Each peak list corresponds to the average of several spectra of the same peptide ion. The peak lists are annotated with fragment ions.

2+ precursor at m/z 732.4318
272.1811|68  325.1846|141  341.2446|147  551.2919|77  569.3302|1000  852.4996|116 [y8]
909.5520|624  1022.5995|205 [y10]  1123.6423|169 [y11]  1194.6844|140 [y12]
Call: VAVATIGAVL[+6.0201]PGDFK (90%)
Mods: a heavy SILAC label on L10; Chemical formula: C62[13C]6H112N16O19; Organism: Escherichia coli; Residues the ladder does not order: V1-V3, I6-G7, A8-K15

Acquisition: The specimen is from Escherichia coli. Fragmented by HCD.